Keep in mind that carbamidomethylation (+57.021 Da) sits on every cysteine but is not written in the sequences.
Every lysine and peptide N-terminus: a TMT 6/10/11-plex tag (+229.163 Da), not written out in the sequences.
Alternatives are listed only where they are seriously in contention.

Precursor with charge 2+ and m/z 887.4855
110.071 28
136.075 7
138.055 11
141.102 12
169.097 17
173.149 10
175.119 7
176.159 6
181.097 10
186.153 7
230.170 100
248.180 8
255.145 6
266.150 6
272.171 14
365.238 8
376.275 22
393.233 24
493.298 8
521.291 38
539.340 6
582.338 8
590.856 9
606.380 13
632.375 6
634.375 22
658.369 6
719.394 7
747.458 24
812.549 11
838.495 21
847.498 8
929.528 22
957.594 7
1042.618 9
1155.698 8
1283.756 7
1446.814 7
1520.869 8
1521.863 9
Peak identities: imm H = 110.071, imm Y = 136.075, y1 = 175.119, intact tag = 230.170, y2-NH3 = 255.145, y2 = 272.171, a1 = 365.238, b1 = 393.233, a2 = 493.298, b2 = 521.291, y5-H3PO4 = 582.338, a3 = 606.380, b3 = 634.375, y6-H3PO4 = 719.394, b4 = 747.458, parent-H3PO4²⁺ = 838.495, y8-H3PO4 = 929.528, b6 = 957.594, y9-H3PO4 = 1042.618, y10-H3PO4 = 1155.698, y11-H3PO4 = 1283.756
Leading candidate: YQILPLHS(+79.97)QIPR (99%)
Calculated mass: 1772.9541 Da
Bond coverage: 7 of 11
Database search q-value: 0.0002
From protein: ATP-dependent RNA helicase A (DHX9, Q08211)
Taxon: Homo sapiens
Measured neutral mass: 1772.956 Da

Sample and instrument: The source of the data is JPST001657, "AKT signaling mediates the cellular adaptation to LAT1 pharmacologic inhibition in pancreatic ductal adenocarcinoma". Biological source: Homo sapiens. The peptides result from digestion with trypsin. Recorded on Q Exactive.